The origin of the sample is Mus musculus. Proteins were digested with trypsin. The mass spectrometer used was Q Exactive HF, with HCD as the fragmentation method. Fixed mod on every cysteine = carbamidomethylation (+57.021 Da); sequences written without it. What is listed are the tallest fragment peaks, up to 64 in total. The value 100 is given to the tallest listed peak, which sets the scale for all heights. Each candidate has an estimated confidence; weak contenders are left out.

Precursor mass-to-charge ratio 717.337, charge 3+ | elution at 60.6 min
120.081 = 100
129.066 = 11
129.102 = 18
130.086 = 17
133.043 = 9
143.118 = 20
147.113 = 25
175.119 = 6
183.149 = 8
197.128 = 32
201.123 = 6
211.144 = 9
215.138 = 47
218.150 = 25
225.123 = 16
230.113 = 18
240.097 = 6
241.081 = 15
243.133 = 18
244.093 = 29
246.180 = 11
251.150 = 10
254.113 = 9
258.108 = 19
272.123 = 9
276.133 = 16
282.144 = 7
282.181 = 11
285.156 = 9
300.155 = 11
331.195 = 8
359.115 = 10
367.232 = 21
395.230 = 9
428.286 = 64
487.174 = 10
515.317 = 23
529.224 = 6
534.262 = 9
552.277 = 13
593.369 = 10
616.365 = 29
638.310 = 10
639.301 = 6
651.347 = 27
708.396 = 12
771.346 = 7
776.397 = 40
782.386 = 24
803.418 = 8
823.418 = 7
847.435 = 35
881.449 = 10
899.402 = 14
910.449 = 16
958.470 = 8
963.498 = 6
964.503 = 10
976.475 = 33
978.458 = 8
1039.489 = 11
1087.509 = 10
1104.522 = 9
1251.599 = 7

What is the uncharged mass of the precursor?
(m/z − 1.00728) × 3 = 2148.989 Da.

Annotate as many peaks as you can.
120.081 imm(F)
129.102 y1-H2O
130.086 y1-NH3
133.043 imm(C(cam))
147.113 y1
183.149 int. PL-CO
201.123 y2-NH3
211.144 int. PL
215.138 a2
218.150 y2
225.123 b2-H2O
230.113 int. QE-CO
240.097 int. QE-H2O
243.133 b2
244.093 int. NE
258.108 int. QE
276.133 int. QF
282.144 b3-H2O
282.181 int. PLA
285.156 int. GIN
300.155 b3
395.230 b4-H2O
428.286 y4
487.174 int. NEDQ
515.317 y5
616.365 y6
638.310 b6-H2O
639.301 b6-NH3
771.346 b7
776.397 y7
847.435 y8
899.402 b8
958.470 y9-H2O
976.475 y9
1087.509 y10-NH3
1251.599 y11

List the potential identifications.
- EIGINEDQFQEACTSPLAK (0.99)

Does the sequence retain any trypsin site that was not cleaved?
None were missed.

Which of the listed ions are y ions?
y1, y2, y4, y5, y6, y7, y8, y9 and y11.

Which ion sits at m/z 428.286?
Peak m/z 428.286 -> y4: the last 4 residues (PLAK), charge 1+.

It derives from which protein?
Cilia- and flagella-associated protein 36 (Cfap36, Q8C6E0), residues 71 to 89.